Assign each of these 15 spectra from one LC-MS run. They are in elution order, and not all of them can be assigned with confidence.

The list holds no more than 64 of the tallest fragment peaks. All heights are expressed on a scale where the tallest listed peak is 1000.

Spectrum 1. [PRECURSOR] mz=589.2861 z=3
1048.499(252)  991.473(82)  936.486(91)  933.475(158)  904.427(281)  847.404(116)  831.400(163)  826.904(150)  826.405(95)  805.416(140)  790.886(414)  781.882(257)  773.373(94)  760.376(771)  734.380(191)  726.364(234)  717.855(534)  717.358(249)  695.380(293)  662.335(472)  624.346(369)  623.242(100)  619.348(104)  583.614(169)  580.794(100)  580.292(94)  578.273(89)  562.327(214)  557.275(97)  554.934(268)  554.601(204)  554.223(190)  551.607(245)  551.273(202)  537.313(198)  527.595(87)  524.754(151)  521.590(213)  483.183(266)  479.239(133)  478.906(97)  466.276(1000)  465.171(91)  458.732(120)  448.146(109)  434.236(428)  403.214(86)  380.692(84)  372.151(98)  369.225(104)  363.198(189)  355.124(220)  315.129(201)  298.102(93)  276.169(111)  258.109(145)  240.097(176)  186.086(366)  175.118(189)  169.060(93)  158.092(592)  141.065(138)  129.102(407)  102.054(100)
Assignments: a2 = 158.092, y12-NH3(2+) = 717.855, y11(2+) = 662.335, y4 = 434.236, y13(2+) = 790.886, b2 = 186.086, y13-H2O(2+) = 781.882, y9 = 1048.499, y6-NH3 = 717.358, y14(3+)+i = 551.607, y12(2+) = 726.364, y5 = 562.327, y14(3+) = 551.273, b3 = 315.129, y6 = 734.380, y1 = 175.118, y3 = 363.198, internal-EQ-H2O = 240.097, precursor-NH3(3+) = 583.614, y8 = 933.475, y9(2+) = 524.754, y14(2+)+i = 826.904, internal-EQ = 258.109, y7 = 805.416, y8-NH3(2+) = 458.732, y2 = 276.169, imm E = 102.054, y10-NH3(2+)+i = 580.794, internal-QAD[Carbamidomethyl] = 372.151, y14(2+) = 826.405, y10-NH3(2+) = 580.292, b2-NH3 = 169.060, b3-NH3 = 298.102, y13(3+) = 527.595, y7(2+) = 403.214
Candidates: {"NAEQFKDQAD[Carbamidomethyl]KASTR": 0.60, "NAEQFKDQADK[Carbamidomethyl]ASTR": 0.10, "something else": 0.30}
Same sequence; the site is what is uncertain.

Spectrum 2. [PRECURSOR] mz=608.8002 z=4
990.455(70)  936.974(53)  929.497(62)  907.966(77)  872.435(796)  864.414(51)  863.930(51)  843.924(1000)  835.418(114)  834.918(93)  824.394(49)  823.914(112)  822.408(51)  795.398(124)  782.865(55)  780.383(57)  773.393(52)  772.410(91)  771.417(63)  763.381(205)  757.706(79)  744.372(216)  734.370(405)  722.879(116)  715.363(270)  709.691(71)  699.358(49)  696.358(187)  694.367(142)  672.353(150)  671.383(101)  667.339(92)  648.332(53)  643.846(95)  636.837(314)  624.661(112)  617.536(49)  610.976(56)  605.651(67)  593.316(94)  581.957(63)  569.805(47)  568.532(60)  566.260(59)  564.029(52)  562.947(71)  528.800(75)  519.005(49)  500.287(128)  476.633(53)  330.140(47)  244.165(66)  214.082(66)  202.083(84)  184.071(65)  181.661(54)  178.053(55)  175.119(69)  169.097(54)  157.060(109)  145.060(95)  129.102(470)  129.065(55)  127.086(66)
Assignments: y16(2+) = 872.435, y22(3+) = 734.370, y11(2+) = 636.837, y21(3+) = 715.363, y23(3+) = 763.381, y20(3+) = 696.358, y12(2+) = 672.353, y9(2+) = 500.287, y13(2+) = 722.879, y15(2+) = 823.914, y17(3+) = 624.661, y6 = 671.383, b2 = 145.060, y10(2+) = 593.316, y19(3+) = 667.339, internal-SGG = 202.083, y1 = 175.119, b3-H2O = 214.082, internal-SGG-H2O = 184.071, y16(3+) = 581.957, y14(2+) = 780.383, internal-GA = 129.065, internal-PA = 169.097, y18(3+) = 648.332, y16-NH3(2+) = 863.930
Candidates: {"GSSGGSGAKPSDTASE[Carbamidomethyl]ATRPATLNR": 0.70, "something else": 0.30}

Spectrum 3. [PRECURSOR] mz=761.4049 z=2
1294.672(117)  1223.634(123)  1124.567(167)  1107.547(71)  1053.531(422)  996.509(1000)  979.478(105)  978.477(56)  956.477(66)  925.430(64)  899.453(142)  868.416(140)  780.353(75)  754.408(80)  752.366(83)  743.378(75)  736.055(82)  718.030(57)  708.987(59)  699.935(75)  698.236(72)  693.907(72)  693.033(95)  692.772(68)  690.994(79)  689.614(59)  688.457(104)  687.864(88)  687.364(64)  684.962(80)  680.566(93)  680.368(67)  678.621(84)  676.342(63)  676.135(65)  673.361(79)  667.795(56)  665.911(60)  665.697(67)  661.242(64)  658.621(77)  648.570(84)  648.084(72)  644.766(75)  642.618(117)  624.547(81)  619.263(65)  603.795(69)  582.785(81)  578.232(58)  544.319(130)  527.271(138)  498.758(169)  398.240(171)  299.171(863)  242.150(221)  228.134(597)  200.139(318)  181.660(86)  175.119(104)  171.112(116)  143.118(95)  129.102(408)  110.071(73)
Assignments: y9 = 996.509, b3 = 299.171, b2 = 228.134, a1 = 129.102, a2 = 200.139, internal-AAV = 242.150, b4 = 398.240, y9(2+) = 498.758, y10 = 1124.567, y8 = 899.453, y5 = 544.319, y11 = 1223.634, y12 = 1294.672, internal-AV = 171.112, y9-NH3 = 979.478, internal-AV-CO = 143.118, y6 = 673.361, y10-NH3 = 1107.547
Candidates: {"[Carbamidomethyl]-VAAVQPPEEGPSRK": 0.70, "something else": 0.30}

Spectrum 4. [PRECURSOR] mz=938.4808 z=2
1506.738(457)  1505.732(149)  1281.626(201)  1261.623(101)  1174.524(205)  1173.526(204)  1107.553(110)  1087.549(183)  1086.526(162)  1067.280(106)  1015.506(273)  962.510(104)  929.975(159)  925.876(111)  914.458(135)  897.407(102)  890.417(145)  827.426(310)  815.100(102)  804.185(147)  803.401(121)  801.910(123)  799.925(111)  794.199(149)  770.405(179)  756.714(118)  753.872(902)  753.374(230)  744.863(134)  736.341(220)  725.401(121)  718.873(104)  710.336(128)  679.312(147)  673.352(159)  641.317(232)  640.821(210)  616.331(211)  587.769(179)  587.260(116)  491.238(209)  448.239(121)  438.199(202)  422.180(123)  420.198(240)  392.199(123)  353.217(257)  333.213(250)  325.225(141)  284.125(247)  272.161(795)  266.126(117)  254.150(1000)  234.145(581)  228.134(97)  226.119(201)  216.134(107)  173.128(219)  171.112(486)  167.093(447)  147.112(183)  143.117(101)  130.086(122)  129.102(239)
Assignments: b3-H2O = 254.150, b3 = 272.161, y2 = 234.145, b2 = 171.112, y9 = 827.426, y11 = 1015.506, b4-H2O = 353.217, y3 = 333.213, internal-PAD = 284.125, internal-PQH[Carbamidomethyl] = 420.198, y1-H2O = 129.102, y13(2+)+i = 641.317, y15(2+) = 753.374, y6 = 616.331, y13(2+) = 640.821, internal-PQH[Carbamidomethyl]A = 491.238, internal-PGPAD = 438.199, internal-PQ = 226.119, y1 = 147.112, y8 = 770.405, precursor-NH3(2+) = 929.975, y7 = 673.352, y15 = 1505.732, internal-PQH[Carbamidomethyl]ATS = 679.312, y10 = 914.458, y15-NH3(2+) = 744.863, y1-NH3 = 130.086, y4 = 448.239, internal-H[Carbamidomethyl]A = 266.126, y2-H2O = 216.134, b9 = 962.510, a2 = 143.117
Candidates: {"VATVPQH[Carbamidomethyl]ATSGPGPADVSK": 0.75, "something else": 0.25}

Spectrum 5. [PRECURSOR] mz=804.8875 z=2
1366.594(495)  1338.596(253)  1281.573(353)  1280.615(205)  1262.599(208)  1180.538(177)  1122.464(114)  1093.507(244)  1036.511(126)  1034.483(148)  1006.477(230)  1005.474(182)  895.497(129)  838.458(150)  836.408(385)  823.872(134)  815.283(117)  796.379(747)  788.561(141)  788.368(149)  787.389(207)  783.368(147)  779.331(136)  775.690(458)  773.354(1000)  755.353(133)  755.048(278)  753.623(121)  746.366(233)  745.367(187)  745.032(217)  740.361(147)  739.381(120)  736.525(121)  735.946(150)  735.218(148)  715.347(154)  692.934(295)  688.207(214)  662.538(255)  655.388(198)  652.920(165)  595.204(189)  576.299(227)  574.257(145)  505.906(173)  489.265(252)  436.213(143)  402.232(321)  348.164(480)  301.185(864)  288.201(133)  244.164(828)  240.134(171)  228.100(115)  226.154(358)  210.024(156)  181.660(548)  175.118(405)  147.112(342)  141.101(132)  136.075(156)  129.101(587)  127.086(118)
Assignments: b6 = 773.354, y3 = 301.185, y2 = 244.164, y1-H2O = 129.101, b2 = 348.164, y8 = 836.408, y2-H2O = 226.154, y1 = 147.112, y4 = 402.232, y5 = 489.265, y6 = 576.299, imm Y = 136.075, b4 = 574.257
Candidates: {"[Formyl]-YRPEAQPYSSTGPK": 0.85, "something else": 0.15}

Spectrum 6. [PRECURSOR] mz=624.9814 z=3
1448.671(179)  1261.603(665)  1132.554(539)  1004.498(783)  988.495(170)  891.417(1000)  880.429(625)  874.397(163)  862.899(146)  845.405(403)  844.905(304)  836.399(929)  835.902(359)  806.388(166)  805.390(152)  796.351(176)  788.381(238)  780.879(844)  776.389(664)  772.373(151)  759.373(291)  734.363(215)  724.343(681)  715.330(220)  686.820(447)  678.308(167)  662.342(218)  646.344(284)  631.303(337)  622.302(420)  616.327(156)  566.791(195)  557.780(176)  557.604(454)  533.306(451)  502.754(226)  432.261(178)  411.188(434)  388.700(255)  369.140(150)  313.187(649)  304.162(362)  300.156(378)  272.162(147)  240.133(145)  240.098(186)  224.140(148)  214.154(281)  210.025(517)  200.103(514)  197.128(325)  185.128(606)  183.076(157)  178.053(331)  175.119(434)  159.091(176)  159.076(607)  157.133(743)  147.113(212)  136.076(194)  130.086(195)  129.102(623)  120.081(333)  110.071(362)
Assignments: y7 = 891.417, y13-NH3(2+) = 836.399, y12(2+) = 780.879, y8 = 1004.498, a2 = 157.133, y11(2+) = 724.343, y10 = 1261.603, y6 = 776.389, b3 = 313.187, y14(2+) = 880.429, b2 = 185.128, y9 = 1132.554, internal-AQ = 200.103, y4 = 533.306, y1 = 175.119, y10-H2O(2+) = 622.302, y13(2+)+i = 845.405, internal-LE[Carbamidomethyl] = 300.156, y2 = 304.162, y13-H2O(2+) = 835.902, y10(2+) = 631.303, y13(2+) = 844.905, y6-NH3 = 759.373, y6(2+) = 388.700, y8(2+) = 502.754, y11-H2O(2+) = 715.330, y5 = 662.342, y9(2+) = 566.791, y3 = 432.261, y9-H2O(2+) = 557.780, y7-NH3 = 874.397, y12-NH3(2+) = 772.373, internal-LE[Carbamidomethyl]-CO = 272.162
Candidates: {"IAQLE[Carbamidomethyl]EQLDNETKER": 0.75, "something else": 0.25}

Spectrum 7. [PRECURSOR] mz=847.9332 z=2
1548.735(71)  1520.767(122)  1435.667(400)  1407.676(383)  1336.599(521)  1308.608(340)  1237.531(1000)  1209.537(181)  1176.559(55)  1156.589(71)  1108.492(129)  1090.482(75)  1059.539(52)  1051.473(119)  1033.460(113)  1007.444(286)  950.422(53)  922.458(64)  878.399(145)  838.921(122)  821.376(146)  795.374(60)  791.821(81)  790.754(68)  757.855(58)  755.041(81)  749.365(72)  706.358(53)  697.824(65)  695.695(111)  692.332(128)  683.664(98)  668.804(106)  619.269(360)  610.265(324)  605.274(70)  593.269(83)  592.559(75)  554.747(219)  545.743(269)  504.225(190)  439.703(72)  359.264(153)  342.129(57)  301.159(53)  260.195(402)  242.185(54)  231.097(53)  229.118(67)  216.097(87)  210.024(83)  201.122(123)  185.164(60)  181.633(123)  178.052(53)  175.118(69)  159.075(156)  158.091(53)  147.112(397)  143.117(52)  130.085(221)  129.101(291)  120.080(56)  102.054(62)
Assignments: b10 = 1237.531, b11 = 1336.599, y2 = 260.195, b12 = 1435.667, y1 = 147.112, a12 = 1407.676, b10(2+) = 619.269, a11 = 1308.608, b10-H2O(2+) = 610.265, y1-H2O = 129.101, b8 = 1007.444, b9-H2O(2+) = 545.743, y1-NH3 = 130.085, b9(2+) = 554.747, b8(2+) = 504.225, a10 = 1209.537, y3 = 359.264, b7 = 878.399, b9 = 1108.492, b6 = 692.332, internal-EV-CO = 201.122, precursor-H2O(2+) = 838.921, b11(2+) = 668.804, b5 = 593.269, b9-H2O = 1090.482, b7(2+) = 439.703, b13 = 1548.735, internal-EV = 229.118, imm E = 102.054, y2-H2O = 242.185, b3 = 301.159, internal-ET = 231.097
Candidates: {"SGRYEVE[Carbamidomethyl]ETEVVIK": 0.55, "SGRYEVEE[Carbamidomethyl]TEVVIK": 0.20, "something else": 0.25}
Same sequence; the site is what is uncertain.

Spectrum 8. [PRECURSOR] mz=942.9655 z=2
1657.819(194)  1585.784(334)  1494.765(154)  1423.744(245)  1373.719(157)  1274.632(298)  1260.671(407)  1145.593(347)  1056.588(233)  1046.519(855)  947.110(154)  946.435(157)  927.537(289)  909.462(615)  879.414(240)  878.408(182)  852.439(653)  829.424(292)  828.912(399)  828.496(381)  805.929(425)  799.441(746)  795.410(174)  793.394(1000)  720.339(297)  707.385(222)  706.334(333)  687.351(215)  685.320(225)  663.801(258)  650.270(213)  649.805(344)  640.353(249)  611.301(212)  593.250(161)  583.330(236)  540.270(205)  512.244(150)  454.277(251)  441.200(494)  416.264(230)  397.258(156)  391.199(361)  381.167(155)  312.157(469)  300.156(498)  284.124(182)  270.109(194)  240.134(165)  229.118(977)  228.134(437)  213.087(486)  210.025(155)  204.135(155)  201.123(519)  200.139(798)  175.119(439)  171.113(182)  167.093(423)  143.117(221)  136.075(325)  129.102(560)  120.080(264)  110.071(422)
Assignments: y13(2+) = 793.394, b2 = 229.118, y8 = 1046.519, y6 = 852.439, y7 = 909.462, y1-H2O = 129.102, a2 = 201.123, b3 = 300.156, internal-PDVE = 441.200, internal-PDV = 312.157, imm H = 110.071, y14(2+) = 828.912, y9 = 1145.593, y13 = 1585.784, internal-PDWH[Carbamidomethyl]L = 706.334, y10 = 1274.632, y3 = 454.277, y4 = 640.353, y11(2+) = 687.351, b6 = 611.301, internal-PDVEV = 540.270, internal-GPD = 270.109, internal-APD = 284.124, internal-PDWH[Carbamidomethyl] = 593.250, y11 = 1373.719, b5 = 512.244
Candidates: {"VEAPDVEVHGPDWH[Carbamidomethyl]LK": 0.40, "VEAPDVEVHGPD[Carbamidomethyl]WHLK": 0.20, "VEAPDVEVH[Carbamidomethyl]GPDWHLK": 0.10, "something else": 0.30}
Same sequence; the site is what is uncertain.

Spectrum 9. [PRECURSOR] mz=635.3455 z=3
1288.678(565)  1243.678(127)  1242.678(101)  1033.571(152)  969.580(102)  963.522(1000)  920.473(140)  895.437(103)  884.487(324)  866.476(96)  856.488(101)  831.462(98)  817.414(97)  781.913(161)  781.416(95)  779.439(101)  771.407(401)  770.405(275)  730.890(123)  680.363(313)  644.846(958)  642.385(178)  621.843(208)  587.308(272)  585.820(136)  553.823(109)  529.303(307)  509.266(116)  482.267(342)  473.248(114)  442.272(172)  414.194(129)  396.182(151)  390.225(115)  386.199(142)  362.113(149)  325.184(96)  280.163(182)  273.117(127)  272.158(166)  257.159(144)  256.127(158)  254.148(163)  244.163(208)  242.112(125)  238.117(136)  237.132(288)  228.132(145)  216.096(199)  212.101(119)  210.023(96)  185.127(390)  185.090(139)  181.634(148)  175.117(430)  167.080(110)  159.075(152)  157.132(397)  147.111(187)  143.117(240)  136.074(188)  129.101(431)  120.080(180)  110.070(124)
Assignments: y9 = 963.522, y12(2+) = 644.846, y12 = 1288.678, y1 = 175.117, a2 = 157.132, b2 = 185.127, y9(2+) = 482.267, y13(2+) = 680.363, y5 = 529.303, y11-H2O(2+) = 587.308, a3 = 244.163, y6 = 642.385, y4 = 442.272, b3 = 272.158, b3-H2O = 254.148, y15(2+)+i = 781.913, internal-AS = 159.075, internal-PS = 185.090, internal-SPG = 242.112, imm H = 110.070, y14(2+) = 730.890, y7(2+) = 390.225, internal-PS-H2O = 167.080, y7 = 779.439, y8 = 866.476, b4-H2O = 325.184, y15(2+) = 781.416
Candidates: {"IASATTAPS[Formyl]IPSHLSPGLR": 0.85, "something else": 0.15}

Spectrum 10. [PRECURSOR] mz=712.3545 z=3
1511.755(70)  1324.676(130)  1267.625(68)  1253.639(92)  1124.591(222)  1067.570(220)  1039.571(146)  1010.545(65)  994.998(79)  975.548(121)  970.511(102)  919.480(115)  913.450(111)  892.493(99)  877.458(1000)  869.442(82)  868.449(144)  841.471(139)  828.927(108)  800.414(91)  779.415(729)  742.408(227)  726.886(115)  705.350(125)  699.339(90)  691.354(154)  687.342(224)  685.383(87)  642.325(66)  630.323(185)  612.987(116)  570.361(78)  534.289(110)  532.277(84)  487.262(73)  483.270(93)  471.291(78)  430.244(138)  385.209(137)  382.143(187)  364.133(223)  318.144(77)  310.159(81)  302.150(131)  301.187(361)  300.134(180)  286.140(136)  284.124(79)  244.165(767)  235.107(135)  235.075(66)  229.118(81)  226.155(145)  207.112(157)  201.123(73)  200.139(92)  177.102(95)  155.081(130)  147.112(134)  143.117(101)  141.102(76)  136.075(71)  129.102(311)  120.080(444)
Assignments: y16(2+) = 877.458, y2 = 244.165, imm F = 120.080, y1-H2O = 129.102, y6 = 742.408, b3-H2O = 364.133, y10 = 1124.591, y9 = 1067.570, b3 = 382.143, internal-PGFKAE = 630.323, a2 = 207.112, y2-H2O = 226.155, y16-H2O(2+) = 868.449, y7 = 841.471, internal-PGFK = 430.244, b2 = 235.107, y1 = 147.112, internal-PGF = 302.150, y12 = 1324.676, internal-PG = 155.081, y13(2+) = 726.886, y9(2+) = 534.289, y15(2+) = 828.927, y8 = 970.511, internal-KA = 200.139, y11 = 1253.639, y14(2+) = 800.414, internal-EV = 229.118, internal-EGP = 284.124, y5 = 570.361, y4 = 471.291, b3-CH4SO = 318.144, internal-EV-CO = 201.123, internal-SM[Oxidation] = 235.075
Candidates: {"FSM[Oxidation]PGFKAEGPEVD[Carbamidomethyl]VNLPK": 0.75, "something else": 0.25}

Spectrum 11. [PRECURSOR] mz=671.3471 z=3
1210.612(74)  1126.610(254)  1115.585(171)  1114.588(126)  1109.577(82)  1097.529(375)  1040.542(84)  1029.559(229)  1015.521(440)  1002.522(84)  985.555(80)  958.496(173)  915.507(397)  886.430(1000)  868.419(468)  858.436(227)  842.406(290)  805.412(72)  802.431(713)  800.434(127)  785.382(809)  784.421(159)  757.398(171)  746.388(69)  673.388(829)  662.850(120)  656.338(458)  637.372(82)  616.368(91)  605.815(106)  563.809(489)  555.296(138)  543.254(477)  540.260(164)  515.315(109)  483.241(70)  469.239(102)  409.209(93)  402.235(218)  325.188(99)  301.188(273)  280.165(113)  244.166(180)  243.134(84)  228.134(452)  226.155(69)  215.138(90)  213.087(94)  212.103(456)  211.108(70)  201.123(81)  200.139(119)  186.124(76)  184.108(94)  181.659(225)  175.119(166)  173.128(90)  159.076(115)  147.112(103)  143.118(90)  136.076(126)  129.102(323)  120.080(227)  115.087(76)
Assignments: b8 = 886.430, y7 = 673.388, b7 = 785.382, y8 = 802.431, y11(2+) = 563.809, b5 = 543.254, b8-H2O = 868.419, b6 = 656.338, internal-PN = 212.103, internal-NL = 228.134, b10 = 1097.529, y1-H2O = 129.102, y3 = 301.188, y11 = 1126.610, y10 = 1029.559, a8 = 858.436, y4 = 402.235, y2 = 244.166, b10-H2O(2+) = 540.260, y8-H2O = 784.421, y11-NH3(2+) = 555.296, internal-NL-CO = 200.139, internal-GT = 159.076, y5 = 515.315, y1 = 147.112, internal-PNL = 325.188, internal-PN-CO = 184.108, y6 = 616.368, internal-TL = 215.138, internal-IE = 243.134, y11-NH3 = 1109.577, b11 = 1210.612, b9-H2O(2+) = 483.241, y2-H2O = 226.155
Candidates: {"[Formyl]-GSRVDIETPNLEGTLTGPK": 0.50, "GS[Formyl]RVDIETPNLEGTLTGPK": 0.25, "something else": 0.25}
Same sequence; the site is what is uncertain.

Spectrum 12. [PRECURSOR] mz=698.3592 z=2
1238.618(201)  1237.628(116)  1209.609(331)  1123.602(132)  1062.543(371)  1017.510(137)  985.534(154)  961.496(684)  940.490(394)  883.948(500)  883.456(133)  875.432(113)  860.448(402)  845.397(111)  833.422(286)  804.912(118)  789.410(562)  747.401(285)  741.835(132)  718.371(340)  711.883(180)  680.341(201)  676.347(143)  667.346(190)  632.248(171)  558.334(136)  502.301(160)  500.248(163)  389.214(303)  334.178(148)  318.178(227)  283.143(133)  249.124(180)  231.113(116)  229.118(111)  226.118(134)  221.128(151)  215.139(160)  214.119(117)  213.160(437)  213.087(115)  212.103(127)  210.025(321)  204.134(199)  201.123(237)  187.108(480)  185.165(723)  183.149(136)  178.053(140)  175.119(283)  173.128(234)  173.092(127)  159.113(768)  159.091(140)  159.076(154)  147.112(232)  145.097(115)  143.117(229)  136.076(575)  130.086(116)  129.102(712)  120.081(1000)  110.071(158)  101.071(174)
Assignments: -
Candidates: unknown

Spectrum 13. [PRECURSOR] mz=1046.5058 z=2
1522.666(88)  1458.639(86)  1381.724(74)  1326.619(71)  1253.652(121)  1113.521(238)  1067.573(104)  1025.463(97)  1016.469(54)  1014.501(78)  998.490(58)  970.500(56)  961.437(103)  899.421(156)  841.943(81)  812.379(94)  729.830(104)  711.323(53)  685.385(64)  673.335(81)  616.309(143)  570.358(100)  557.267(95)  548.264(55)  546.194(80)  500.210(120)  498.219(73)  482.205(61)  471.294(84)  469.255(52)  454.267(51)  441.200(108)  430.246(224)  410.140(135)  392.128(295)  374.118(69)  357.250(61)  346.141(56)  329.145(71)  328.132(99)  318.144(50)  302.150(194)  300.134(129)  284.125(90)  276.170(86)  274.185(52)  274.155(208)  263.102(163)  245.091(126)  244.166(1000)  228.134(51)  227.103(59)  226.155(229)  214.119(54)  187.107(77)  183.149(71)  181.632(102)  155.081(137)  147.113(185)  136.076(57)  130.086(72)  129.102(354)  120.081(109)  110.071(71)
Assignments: y2 = 244.166, y1-H2O = 129.102, b3-H2O = 392.128, y2-H2O = 226.155, internal-PGFK = 430.246, internal-PGF = 302.150, y1 = 147.113, b2 = 263.102, internal-PGFKGE = 616.309, b3 = 410.140, b2-H2O = 245.091, y12 = 1253.652, b5-CH4SO = 500.210, imm F = 120.081, internal-PEVD = 441.200, y10 = 1067.573, b9-CH4SO = 961.437, y5 = 570.358, internal-EGP = 284.125, b14 = 1522.666, y4 = 471.294, y16(2+) = 841.943, b5-H2O = 546.194, precursor-CH4SO(2+) = 1014.501, y13 = 1381.724, y1-NH3 = 130.086, internal-DVN = 329.145, y6 = 685.385, y3 = 357.250, b3-CH4SO = 346.141, y4-NH3 = 454.267
Candidates: {"[Formyl]-FSM[Oxidation]PGFKGEGPEVDVNLPK": 0.80, "FS[Formyl]M[Oxidation]PGFKGEGPEVDVNLPK": 0.10}
Same sequence; the site is what is uncertain.

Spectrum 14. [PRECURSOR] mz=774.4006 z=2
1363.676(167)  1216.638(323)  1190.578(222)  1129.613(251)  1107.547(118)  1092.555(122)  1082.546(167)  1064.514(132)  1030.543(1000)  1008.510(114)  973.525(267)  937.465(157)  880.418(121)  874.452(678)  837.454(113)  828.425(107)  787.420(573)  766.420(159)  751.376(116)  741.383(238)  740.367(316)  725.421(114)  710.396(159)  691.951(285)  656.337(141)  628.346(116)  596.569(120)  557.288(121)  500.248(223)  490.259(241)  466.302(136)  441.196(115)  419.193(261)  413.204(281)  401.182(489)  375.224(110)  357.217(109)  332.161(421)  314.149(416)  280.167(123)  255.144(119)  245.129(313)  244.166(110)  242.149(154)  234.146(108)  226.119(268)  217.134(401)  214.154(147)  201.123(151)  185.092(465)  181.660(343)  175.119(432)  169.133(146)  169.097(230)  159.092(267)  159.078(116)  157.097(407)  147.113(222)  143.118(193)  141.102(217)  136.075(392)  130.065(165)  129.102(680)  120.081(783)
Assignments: y10 = 1030.543, imm F = 120.081, y1-H2O = 129.102, y8 = 874.452, y7 = 787.420, b4-H2O = 401.182, b2 = 185.092, b3 = 332.161, b3-H2O = 314.149, a2 = 157.097, internal-PF-CO = 217.134, y12 = 1216.638, internal-PF = 245.129, internal-PSLD = 413.204, y9 = 973.525, b4 = 419.193, y11 = 1129.613, b5-H2O = 500.248, y1 = 147.113, internal-SL = 201.123, b7-H2O = 656.337, y3 = 375.224, y3-H2O = 357.217
Candidates: {"SPFSVGVSPSLDLS[Formyl]K": 0.65, "something else": 0.35}

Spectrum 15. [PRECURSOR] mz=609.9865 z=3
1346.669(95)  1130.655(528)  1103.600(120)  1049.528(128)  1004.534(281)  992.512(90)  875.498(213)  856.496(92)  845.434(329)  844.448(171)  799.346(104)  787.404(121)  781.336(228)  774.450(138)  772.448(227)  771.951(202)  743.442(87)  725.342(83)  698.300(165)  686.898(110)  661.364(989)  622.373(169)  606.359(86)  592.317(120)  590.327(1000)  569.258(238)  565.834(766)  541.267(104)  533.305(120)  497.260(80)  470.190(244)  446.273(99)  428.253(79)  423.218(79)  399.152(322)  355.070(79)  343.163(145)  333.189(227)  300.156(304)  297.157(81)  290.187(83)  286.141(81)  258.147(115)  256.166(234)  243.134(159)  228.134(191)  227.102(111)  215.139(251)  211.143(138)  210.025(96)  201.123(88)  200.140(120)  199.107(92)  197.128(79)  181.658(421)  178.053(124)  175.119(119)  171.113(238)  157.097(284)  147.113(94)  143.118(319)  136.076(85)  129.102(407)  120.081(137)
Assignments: y6 = 590.327, y7 = 661.364, a2 = 129.102, internal-PED[Carbamidomethyl] = 399.152, internal-AVE = 300.156, b2 = 157.097, y10 = 1004.534, internal-PED[Carbamidomethyl]A = 470.190, internal-PED[Carbamidomethyl]AV = 569.258, b3 = 256.166, y3 = 333.189, y9 = 875.498, internal-PED[Carbamidomethyl]AVE = 698.300, internal-D[Carbamidomethyl]AV = 343.163, y8 = 774.450, y5 = 533.305, y11 = 1103.600, y1 = 175.119, y5-H2O(2+) = 258.147, y4 = 446.273, b7 = 725.342
Candidates: {"GVVPED[Carbamidomethyl]AVETLAGSLGTR": 0.35, "GVVPE[Carbamidomethyl]DAVETLAGSLGTR": 0.35, "something else": 0.30}
Same sequence; the site is what is uncertain.

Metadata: Biological source: Mus musculus. Recorded for this sample: material: keratinocytes; genotype: Cre-inducible TurboID-MAP3K1 transgenic. Protein digestion was performed with trypsin. Acquired on Orbitrap Eclipse with HCD.